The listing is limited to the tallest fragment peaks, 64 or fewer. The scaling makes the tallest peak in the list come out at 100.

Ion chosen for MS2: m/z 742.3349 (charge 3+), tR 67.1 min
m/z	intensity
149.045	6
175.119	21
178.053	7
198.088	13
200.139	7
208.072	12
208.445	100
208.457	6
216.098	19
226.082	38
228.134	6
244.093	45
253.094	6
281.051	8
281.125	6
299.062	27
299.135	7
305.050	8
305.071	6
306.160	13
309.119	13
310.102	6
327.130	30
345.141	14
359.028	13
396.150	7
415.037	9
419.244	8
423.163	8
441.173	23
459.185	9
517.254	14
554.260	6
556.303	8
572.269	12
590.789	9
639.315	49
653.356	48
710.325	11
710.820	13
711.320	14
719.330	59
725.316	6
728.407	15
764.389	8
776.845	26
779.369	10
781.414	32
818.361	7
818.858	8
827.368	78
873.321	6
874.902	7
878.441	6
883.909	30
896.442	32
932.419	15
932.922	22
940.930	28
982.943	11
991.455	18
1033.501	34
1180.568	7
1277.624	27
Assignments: {"175.119": "y(1)", "306.160": "y(2)", "419.244": "y(3)", "556.303": "y(4)", "653.356": "y(5)", "781.414": "y(6)", "896.442": "y(7)", "1033.501": "y(8)", "517.254": "y(8)++", "1180.568": "y(9)", "590.789": "y(9)++", "1277.624": "y(10)", "639.315": "y(10)++", "719.330": "y(11)++", "776.845": "y(12)++", "827.368": "y(13)++", "883.909": "y(14)++", "940.930": "y(15)++", "991.455": "y(16)++", "244.093": "b(2)", "345.141": "b(3)", "459.185": "b(4)", "572.269": "b(5)", "764.389": "y(6)-NH3", "710.325": "y(11)-H2O++", "710.820": "y(11)-NH3++", "818.361": "y(13)-H2O++", "818.858": "y(13)-NH3++", "874.902": "y(14)-H2O++", "932.419": "y(15)-NH3++", "982.943": "y(16)-NH3++", "226.082": "b(2)-H2O", "327.130": "b(3)-H2O", "441.173": "b(4)-H2O", "554.260": "b(5)-H2O", "216.098": "a(2)", "200.139": "internal NL-CO", "228.134": "internal NL", "253.094": "internal HD", "711.320": "y(11)-NH3++ 13C", "932.922": "y(15)-NH3++ 13C"}
Proposed sequence: [+27.9949]-SQTNLTDC[+57.0215]PFHDQPHLMR - very likely, 90%
PTMs: formylation on the N-terminus and carbamidomethylation on C8
Elemental formula: C93H141N29O31S2
Calculated monoisotopic mass: 2223.9790 Da
From protein: Cystatin-C (Cst3, P21460)
Residues: 96-113
Species: Mus musculus
Precursor neutral mass: 2223.983 Da
Order not shown by the fragments: S1-Q2

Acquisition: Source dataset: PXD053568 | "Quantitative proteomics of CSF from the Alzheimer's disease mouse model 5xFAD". The origin of the sample is Mus musculus. Recorded for this sample: material: cerebrospinal fluid. The digestion used trypsin. Spectra were recorded on Q Exactive HF using HCD fragmentation.